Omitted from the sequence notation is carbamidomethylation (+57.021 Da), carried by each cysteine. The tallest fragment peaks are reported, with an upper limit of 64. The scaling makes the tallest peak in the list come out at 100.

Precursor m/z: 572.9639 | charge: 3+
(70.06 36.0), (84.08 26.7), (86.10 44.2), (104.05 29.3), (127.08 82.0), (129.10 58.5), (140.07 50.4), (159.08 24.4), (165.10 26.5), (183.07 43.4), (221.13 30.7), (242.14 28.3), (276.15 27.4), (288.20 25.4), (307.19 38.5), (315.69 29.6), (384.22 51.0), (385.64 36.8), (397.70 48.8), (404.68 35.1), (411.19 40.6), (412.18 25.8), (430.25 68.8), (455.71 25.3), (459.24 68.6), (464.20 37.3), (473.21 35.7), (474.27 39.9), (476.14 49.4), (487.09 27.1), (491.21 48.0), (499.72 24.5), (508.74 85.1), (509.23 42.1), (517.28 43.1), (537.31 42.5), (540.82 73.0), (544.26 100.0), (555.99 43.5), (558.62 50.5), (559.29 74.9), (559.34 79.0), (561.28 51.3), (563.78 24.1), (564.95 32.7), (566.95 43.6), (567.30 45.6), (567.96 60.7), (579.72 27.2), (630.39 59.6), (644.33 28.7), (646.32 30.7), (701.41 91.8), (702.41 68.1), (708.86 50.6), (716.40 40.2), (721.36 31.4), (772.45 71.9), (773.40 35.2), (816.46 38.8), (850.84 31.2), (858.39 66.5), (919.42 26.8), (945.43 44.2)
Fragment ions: y2 +EK (276.15); y5 +GLL (559.34); y6 +A (630.39); y6 2+ (315.69); y7 +A (701.41); y8 +A (772.45); y9 2+ +S (430.25); y14 2+ (708.86); y15 2+ +E (773.40); b7 (858.39); b8 +S (945.43); b8 2+ (473.21); b9 2+ +A (508.74); b10 2+ +A (544.26); b14 2+ (721.36); y6-NH3 2+ (307.19); b3-H2O (412.18); b8-H2O 2+ (464.20); b9-H2O 2+ (499.72); parent-H2O 3+ (566.95); parent-NH3 3+ (567.30); Imm-L/I (86.10)
Call: K[+43.0058]EENKDASAAAGLLEK
P(correct): 45%
Could also be: KEENK[+43.0058]DASAAAGLLEK (30%); [+43.0058]-KEENKDASAAAGLLEK (10%)
These differ only in where the modification sits.
Neutral mass: 1715.870 Da

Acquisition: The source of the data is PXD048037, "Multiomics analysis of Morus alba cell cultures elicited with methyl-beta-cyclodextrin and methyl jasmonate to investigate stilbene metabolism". Species: Morus alba. Experimental condition: material: suspension culture cells; extract: total protein, phenol extraction, tryptic digest. Digestion: trypsin. Acquisition: CID on 6550 iFunnel Q-TOF LC/MS.